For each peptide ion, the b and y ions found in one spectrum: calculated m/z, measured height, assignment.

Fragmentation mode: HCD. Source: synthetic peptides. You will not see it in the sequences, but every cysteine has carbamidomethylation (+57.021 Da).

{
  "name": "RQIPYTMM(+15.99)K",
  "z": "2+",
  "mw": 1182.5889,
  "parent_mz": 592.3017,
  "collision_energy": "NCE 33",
  "m_z": [147.113,248.156,285.167,294.148,380.211,398.251,425.189,495.304,519.249,526.236,658.367,759.415,786.352,890.455,1037.491],
  "h": [430,100,110,490,170,569,140,40,20,80,500,999,170,939,140],
  "ann": ["y1","b4++","b2","y2","b6++","b3","y3","b4","b8++","y4","b5","b6","y6","b7","b8"]
}

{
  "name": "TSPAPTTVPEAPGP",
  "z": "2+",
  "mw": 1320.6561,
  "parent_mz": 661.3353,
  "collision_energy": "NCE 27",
  "m_z": [116.071,173.092,270.145,341.182,357.177,567.277,666.346,755.393,965.494,1052.526],
  "h": [120,100,999,120,50,759,40,230,40,120],
  "ann": ["y1","y2","y3","y4","b4","y6","y7","b8","y10","b11"]
}

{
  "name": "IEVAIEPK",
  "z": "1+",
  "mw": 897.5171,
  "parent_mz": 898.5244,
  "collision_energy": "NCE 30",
  "m_z": [147.113,243.134,244.166,342.202,373.208,413.239,486.292,526.324,557.329,655.366,656.398],
  "h": [170,539,739,460,220,999,250,330,180,250,120],
  "ann": ["y1","b2","y2","b3","y3","b4","y4","b5","y5","b6","y6"]
}

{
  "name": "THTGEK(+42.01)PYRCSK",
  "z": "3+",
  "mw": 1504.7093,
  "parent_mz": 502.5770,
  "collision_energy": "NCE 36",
  "m_z": [147.113,234.145,239.114,340.162,357.174,394.175,397.183,405.700,490.753,526.226,550.277,555.274,583.785,634.309,680.309,696.331,702.838,713.340,793.384,810.393,980.498,1109.541,1166.562],
  "h": [60,40,829,80,70,60,50,120,200,60,110,40,200,310,10,60,10,110,210,999,80,20,40],
  "ann": ["y1","y2","b2","b3","y5++","y3","b4","y6++","y7++","b5","y4","y8++","y9++","y10++","b11++","b6","y11++","y5","b7","y6","y7","y8","y9"]
}

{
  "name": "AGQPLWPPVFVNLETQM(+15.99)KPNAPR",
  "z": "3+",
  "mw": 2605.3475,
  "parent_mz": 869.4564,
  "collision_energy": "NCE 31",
  "m_z": [129.066,175.119,229.130,257.124,272.172,343.209,354.177,467.261,554.305,653.341,682.399,757.393,829.435,830.927,880.462,928.988,946.515,957.493,977.514,1058.541,1070.554,1175.622,1187.584,1300.668,1414.711,1513.779,1660.848,1856.969],
  "h": [50,20,30,80,50,20,40,60,160,100,30,10,20,30,20,120,170,20,999,40,80,30,30,20,40,10,20,20],
  "ann": ["b2","y1","y4++","b3","y2","y3","b4","b5","y5","b6","y6","y13++","y7","y14++","y15++","y16++","b9","y8","y17++","y9","y18++","y20++","y10","y11","y12","y13","y14","y16"]
}

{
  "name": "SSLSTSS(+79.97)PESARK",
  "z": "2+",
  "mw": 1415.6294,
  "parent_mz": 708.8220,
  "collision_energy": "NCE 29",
  "m_z": [147.113,175.071,288.155,303.214,374.251,375.187,461.283,476.235,521.732,565.248,621.790,665.306,687.378,854.377,941.409,1042.456,1129.489,1242.573,1270.531],
  "h": [160,120,220,60,90,280,230,80,120,400,380,170,999,190,320,300,390,80,60],
  "ann": ["y1","b2","b3","y2","y3","b4","y4","b5","y9++","y10++","y11++","y12++","y6","y7","y8","y9","y10","y11","b12"]
}

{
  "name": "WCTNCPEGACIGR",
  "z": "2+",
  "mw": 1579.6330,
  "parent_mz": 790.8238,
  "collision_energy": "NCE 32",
  "m_z": [175.119,232.140,345.224,347.117,430.208,448.165,505.255,510.223,562.208,576.292,633.314,722.238,762.356,859.409,1019.440,1133.483,1234.530,1394.561],
  "h": [80,130,70,180,60,40,100,40,40,50,290,30,90,999,280,230,450,90],
  "ann": ["y1","y2","y3","b2","y8++","b3","y4","y9++","b4","y5","y6","b5","y7","y8","y9","y10","y11","y12"]
}

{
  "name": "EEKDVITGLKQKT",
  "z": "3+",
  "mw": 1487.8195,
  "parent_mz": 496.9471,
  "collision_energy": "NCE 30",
  "m_z": [120.066,248.160,252.661,259.092,301.145,309.203,337.713,357.687,376.219,388.237,408.211,444.779,494.314,502.214,504.314,551.827,601.283,615.874,617.398,621.340,674.420,685.388,714.367,775.467,872.436,888.551],
  "h": [999,150,67,100,50,83,333,33,166,566,33,200,100,133,400,266,533,416,166,150,766,466,150,932,83,50],
  "ann": ["y1","y2","y4++","b2","b5++","y5++","y6++","b6++","y3","y7++","b7++","y8++","y9++","b4","y4","y10++","b5","y11++","y5","b11++","y6","b12++","b6","y7","b8","y8"]
}